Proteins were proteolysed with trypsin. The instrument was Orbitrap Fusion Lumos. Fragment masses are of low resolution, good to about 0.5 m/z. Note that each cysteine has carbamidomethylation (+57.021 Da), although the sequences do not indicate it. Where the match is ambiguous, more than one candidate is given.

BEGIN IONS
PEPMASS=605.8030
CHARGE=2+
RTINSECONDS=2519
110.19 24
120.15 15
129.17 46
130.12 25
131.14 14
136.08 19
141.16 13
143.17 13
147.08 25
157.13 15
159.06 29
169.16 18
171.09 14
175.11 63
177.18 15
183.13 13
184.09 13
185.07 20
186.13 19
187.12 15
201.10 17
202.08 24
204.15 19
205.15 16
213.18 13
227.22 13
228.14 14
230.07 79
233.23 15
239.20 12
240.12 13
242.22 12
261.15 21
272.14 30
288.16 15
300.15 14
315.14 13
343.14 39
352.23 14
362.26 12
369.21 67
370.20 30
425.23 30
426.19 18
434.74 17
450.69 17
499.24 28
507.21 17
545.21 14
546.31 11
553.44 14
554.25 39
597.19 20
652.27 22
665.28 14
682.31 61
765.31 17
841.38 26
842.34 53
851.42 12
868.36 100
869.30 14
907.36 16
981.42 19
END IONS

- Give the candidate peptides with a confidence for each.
  NDIWQEHIR
Confidence: firm, 99%

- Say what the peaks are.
  175.11 is y1 +R; 288.16 is y2 +I; 425.23 is y3 +H; 554.25 is y4 +E; 682.31 is y5 +Q; 868.36 is y6 +W; 434.74 is y6 2+; 981.42 is y7 +I; 230.07 is b2 +ND; 343.14 is b3 +I; 157.13 is y1-H2O; 665.28 is y5-NH3; 851.42 is y6-NH3; 202.08 is a2; 315.14 is a3; 110.19 is immonium H; 159.06 is immonium W; 869.30 is y6 iso1

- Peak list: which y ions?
  y1, y2, y3, y4, y5, y6 and y7.

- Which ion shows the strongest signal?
  m/z 868.36 is y6: the last 6 residues (WQEHIR), charge 1+.